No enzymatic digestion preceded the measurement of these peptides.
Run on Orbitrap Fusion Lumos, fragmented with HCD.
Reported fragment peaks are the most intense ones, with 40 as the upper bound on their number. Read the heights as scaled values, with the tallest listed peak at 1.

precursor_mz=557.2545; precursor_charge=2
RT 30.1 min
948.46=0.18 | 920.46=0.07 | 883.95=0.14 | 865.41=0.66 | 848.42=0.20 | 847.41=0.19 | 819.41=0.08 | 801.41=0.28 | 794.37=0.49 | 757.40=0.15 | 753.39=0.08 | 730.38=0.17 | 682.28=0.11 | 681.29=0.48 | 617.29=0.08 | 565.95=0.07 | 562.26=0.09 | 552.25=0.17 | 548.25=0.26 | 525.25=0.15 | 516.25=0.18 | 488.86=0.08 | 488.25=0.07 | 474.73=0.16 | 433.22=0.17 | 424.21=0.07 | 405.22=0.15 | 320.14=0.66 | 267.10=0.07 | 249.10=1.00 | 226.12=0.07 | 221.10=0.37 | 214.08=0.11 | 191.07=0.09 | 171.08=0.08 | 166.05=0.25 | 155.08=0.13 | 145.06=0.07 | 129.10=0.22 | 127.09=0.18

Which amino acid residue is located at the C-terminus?
Methionine, symbol M.

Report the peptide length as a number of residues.
The peptide has 9 residues.

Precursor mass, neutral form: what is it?
(m/z − 1.00728) × 2 = 1112.494 Da.

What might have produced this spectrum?
(-17.03)-QHALERETM(+15.99)
How sure: very high, 99%

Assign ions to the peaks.
y(1) (166.05) | a(2) (221.10) | b(2) (249.10) | y(2) (267.10) | b(3) (320.14) | a(4) (405.22) | b(7)++ (424.21) | b(4) (433.22) | b(8)++ (474.73) | y(4)-CH4SO (488.25) | p-CH4SO++ (525.25) | p-H2O++ (548.25) | y(4) (552.25) | b(5) (562.26) | y(5)-CH4SO (617.29) | y(5) (681.29) | y(6)-CH4SO (730.38) | y(6) (794.37) | y(7)-CH4SO (801.41) | a(7) (819.41) | b(7) (847.41) | y(7) (865.41) | a(8) (920.46) | b(8) (948.46)